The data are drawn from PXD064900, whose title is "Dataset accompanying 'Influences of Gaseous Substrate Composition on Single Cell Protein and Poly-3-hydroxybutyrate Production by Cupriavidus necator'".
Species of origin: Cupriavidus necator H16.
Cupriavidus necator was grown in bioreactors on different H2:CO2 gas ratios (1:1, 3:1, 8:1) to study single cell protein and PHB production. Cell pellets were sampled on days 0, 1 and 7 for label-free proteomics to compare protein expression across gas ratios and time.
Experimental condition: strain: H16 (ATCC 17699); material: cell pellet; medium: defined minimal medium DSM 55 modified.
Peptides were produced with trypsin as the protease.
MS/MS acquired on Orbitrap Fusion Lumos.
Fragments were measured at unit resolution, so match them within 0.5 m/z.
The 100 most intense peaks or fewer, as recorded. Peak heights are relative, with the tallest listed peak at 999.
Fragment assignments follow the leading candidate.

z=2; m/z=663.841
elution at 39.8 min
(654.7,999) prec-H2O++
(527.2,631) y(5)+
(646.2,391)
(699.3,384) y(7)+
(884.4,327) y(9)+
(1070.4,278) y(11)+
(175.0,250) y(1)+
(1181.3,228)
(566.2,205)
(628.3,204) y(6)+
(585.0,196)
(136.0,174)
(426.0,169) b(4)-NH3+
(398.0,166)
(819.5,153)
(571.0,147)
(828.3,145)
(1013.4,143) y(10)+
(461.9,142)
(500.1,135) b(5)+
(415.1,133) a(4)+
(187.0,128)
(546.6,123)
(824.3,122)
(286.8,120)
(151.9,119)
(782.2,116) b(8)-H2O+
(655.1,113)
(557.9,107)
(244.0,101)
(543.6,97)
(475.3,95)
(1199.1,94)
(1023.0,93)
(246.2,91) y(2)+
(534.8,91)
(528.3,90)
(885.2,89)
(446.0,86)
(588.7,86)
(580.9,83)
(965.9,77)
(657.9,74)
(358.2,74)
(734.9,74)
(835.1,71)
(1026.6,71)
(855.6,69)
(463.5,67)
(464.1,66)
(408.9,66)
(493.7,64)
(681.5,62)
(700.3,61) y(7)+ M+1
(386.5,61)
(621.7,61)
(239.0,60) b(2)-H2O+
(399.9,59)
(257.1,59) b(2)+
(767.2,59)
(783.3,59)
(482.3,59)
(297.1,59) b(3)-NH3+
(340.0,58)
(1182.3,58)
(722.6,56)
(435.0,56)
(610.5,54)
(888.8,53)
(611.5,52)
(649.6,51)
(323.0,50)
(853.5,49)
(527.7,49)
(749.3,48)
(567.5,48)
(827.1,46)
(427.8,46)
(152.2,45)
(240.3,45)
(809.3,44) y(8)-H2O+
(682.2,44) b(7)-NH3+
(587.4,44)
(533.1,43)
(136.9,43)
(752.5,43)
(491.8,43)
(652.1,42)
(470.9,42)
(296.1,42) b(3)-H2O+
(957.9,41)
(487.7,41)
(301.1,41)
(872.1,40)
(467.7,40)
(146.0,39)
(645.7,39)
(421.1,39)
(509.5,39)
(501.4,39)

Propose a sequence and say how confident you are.
  QQGEGQATPALAR	0.99

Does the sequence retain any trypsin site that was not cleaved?
Zero.

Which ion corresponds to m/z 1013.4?
The signal at m/z 1013.4 is annotated y(10)+: the last 10 residues (EGQATPALAR), charge 1+.

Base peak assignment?
The peak at m/z 654.7 belongs to prec-H2O++, i.e. the whole peptide after loss of water.

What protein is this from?
Ribonuclease E (cafA2, Q0K8K8), residues 679 to 691.